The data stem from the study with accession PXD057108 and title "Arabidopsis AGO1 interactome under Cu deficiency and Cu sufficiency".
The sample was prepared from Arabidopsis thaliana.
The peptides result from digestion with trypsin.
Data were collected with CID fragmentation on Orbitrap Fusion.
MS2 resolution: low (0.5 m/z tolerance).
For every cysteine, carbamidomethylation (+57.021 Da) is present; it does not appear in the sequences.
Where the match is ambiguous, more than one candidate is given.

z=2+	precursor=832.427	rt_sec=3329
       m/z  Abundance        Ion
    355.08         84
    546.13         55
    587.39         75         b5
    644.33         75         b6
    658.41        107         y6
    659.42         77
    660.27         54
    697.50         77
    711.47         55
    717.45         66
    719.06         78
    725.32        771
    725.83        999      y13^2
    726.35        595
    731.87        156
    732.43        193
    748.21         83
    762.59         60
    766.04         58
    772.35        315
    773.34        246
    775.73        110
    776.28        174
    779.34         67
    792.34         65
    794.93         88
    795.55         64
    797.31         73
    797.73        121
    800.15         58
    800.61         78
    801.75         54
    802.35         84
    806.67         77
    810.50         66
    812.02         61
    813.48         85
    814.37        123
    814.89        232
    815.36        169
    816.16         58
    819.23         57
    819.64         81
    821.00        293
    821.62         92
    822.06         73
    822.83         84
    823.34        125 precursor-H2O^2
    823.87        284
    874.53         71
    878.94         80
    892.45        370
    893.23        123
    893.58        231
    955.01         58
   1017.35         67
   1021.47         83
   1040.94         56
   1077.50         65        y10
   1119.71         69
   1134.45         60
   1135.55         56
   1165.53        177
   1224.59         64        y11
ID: LTPQFGFSQSPIGER
Match confidence: 95%
Molecular formula: C75H114N20O23 | Explained intensity: 17% | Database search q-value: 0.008 | Stretches of unproven order: L1-T2, P3-Q4, F7-Q9, S10-R15